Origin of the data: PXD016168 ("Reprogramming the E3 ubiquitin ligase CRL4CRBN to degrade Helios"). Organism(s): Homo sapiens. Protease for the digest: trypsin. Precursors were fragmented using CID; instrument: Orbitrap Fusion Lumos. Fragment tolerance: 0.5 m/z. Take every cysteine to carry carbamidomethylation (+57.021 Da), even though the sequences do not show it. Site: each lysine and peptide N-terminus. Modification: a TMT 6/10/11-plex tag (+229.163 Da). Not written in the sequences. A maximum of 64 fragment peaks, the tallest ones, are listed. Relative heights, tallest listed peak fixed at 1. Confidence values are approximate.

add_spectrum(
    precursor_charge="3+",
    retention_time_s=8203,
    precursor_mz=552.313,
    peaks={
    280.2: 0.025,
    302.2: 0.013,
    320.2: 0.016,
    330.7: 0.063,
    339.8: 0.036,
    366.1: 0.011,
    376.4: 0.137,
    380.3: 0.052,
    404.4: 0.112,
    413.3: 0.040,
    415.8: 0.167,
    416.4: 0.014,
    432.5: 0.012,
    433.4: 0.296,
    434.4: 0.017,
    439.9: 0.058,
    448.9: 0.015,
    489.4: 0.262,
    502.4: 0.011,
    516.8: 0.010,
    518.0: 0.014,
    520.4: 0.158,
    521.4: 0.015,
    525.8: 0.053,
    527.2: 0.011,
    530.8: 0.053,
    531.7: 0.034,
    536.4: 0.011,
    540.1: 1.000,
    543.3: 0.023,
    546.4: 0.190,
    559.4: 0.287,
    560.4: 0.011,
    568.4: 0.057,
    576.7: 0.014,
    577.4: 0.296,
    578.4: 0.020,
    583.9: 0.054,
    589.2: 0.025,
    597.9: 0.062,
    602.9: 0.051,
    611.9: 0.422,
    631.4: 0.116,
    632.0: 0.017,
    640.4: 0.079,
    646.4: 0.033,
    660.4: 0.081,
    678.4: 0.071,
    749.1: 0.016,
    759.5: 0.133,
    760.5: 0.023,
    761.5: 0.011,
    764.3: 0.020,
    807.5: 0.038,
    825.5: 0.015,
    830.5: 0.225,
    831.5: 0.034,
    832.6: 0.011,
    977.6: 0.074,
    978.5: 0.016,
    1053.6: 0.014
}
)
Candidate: DMIGIAFTGSGK
ID confidence: 99%
PTMs: only the fixed ones
Bonds covered: 8 of 11
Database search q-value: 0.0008
Source protein: Probable ATP-dependent RNA helicase DDX41 (DDX41, Q9UJV9)
Position in protein: 220-231
Labelled peaks: y5++ at 339.8; y1 at 376.4; y6-H2O++ at 404.4; y6++ at 413.3; b6++ at 415.8; y2 at 433.4; y2 isotope at 434.4; y7-H2O++ at 439.9; b7++ at 489.4; y3 at 520.4; y3 isotope at 521.4; b8-H2O++ at 530.8; b8++ at 540.1; p-H2O+++ at 546.4; y4-H2O or b9-H2O++ at 559.4; b9++ at 568.4; y4 at 577.4; y4 isotope at 578.4; b10-H2O++ at 602.9; b10++ at 611.9; b11-H2O++ at 631.4; b11++ at 640.4; b4 at 646.4; y5-H2O at 660.4; y5 at 678.4; b5 at 759.5; b5 isotope at 760.5; y6-H2O at 807.5; y6 at 825.5; b6 at 830.5; b6 isotope at 831.5; b7 at 977.6; b7 isotope at 978.5